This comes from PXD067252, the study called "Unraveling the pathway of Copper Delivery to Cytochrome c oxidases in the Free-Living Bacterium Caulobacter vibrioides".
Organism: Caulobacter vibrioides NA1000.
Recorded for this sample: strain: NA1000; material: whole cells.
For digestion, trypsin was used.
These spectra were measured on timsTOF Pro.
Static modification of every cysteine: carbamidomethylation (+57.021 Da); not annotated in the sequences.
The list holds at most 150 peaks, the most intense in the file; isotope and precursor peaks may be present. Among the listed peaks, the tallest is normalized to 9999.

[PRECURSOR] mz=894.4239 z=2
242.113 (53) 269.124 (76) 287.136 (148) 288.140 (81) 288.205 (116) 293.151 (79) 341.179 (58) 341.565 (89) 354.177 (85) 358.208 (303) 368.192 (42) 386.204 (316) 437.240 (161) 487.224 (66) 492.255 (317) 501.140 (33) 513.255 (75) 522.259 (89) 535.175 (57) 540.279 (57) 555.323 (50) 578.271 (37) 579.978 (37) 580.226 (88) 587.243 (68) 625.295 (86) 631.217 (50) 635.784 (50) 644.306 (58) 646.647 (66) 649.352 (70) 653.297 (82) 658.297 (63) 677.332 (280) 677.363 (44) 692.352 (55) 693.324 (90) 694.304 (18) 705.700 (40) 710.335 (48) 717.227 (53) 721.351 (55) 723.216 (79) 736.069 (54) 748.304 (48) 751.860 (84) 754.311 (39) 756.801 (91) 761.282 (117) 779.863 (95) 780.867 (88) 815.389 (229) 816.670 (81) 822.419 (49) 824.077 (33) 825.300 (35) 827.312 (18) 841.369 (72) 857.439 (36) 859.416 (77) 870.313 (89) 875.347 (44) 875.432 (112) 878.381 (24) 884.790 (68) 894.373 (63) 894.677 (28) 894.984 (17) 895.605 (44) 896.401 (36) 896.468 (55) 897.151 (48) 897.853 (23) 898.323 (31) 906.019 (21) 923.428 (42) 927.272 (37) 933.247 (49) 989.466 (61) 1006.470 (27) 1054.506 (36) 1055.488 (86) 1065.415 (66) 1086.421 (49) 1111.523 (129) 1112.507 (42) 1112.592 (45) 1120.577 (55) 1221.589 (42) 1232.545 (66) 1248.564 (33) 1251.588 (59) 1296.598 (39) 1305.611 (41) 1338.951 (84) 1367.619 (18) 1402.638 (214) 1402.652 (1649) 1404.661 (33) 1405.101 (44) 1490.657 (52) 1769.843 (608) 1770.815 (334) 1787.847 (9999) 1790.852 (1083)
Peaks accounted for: 269.124 b4-H2O; 287.136 b4; 358.208 a5; 368.192 b5-H2O; 386.204 b5; 492.255 y4; 522.259 b7-H2O; 540.279 b7; 644.306 y12-H2O²⁺; 653.297 y12²⁺; 677.332 b8; 693.324 y13-NH3²⁺; 779.863 y15²⁺; 815.389 y16²⁺; 1054.506 y9; 1111.523 y10; 1248.564 y11; 1296.598 b14; 1305.611 y12; 1402.652 y13; 1787.847 precursor
Shortlist:
1. ASAGVPGHGSEFQAGPYR | good, 90%
Elemental formula: C78H114N24O25; Share of listed intensity explained: 67%; Bonds covered: 9 of 17; Taxon: Caulobacter vibrioides; Stretches of unproven order: A1-S2, S10-A14, G15-R18